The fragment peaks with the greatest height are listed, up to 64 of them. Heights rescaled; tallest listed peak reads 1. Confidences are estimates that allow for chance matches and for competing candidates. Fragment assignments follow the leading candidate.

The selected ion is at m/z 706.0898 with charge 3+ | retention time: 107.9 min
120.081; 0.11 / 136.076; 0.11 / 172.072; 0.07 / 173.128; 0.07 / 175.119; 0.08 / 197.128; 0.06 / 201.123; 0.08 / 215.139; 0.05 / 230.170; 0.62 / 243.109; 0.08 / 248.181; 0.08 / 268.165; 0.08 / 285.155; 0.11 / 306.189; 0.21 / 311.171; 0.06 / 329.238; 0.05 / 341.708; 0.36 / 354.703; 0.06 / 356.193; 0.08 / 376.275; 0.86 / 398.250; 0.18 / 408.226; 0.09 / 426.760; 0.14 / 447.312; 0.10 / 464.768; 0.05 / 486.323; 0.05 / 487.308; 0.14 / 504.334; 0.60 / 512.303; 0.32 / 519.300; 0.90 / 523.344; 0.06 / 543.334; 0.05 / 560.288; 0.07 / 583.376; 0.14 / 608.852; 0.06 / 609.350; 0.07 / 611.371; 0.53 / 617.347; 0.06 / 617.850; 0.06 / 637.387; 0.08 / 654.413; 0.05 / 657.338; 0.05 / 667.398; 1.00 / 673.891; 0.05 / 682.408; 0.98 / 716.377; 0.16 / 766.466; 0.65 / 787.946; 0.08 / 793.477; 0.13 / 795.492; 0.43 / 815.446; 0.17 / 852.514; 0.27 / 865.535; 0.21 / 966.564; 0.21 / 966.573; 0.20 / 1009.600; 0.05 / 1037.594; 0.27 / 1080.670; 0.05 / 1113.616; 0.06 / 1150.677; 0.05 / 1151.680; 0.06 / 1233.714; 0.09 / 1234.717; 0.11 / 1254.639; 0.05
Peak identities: 376.275 = y(1) | 504.334 = y(2) | 667.398 = y(3) | 766.466 = y(4) | 865.535 = y(5) | 966.573 = y(6) | 512.303 = b(3) | 611.371 = b(4) | 682.408 = b(5) | 795.492 = b(6) | 852.514 = b(7) | 966.564 = b(8) | 1037.594 = b(9) | 1150.677 = b(10) | 486.323 = y(2)-H2O | 487.308 = y(2)-NH3 | 1233.714 = b(11)-H2O | 583.376 = a(4) | 654.413 = a(5) | 1009.600 = a(9) | 172.072 = int(GN) | 173.128 = int(TV-CO) | 197.128 = int(LT-H2O) | 201.123 = int(TV) | 215.139 = int(LT) | 243.109 = int(GNA) | 285.155 = int(LGN) | 356.193 = int(ALGN) | 136.076 = Y immonium | 230.170 = whole tag | 1151.680 = b(10) isotope | 1234.717 = b(11)-H2O isotope
Candidates, best first:
1. [TMT6plex]-GPQVALGNALTVVYQK[TMT6plex] 0.99
Modified residues: a TMT 6/10/11-plex tag on the N-terminus and a TMT 6/10/11-plex tag on K16
Calculated monoisotopic mass: 2115.2458 Da
Mass error: +0.9 ppm
Intensity explained: 69%
Backbone bonds with an ion: 13 of 15
Source protein: Drosophila dodeca-satellite protein 1 (Dp1, Q9U982)
Precursor neutral mass: 2115.248 Da
Residues whose order the peaks leave open: G1-Q3

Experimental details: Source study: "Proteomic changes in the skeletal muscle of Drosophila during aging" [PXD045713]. The sample analysed here came from Drosophila melanogaster. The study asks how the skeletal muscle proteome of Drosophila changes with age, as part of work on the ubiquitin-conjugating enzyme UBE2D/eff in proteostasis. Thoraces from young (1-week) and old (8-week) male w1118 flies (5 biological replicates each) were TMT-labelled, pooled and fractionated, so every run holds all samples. Conditions of this sample: run type: fraction series; strain: w1118; material: thorax (skeletal muscle), male; mixed conditions: age 1 week and 8 weeks; fraction: 11. Protein digestion was performed with trypsin. Acquired on Orbitrap Fusion with HCD.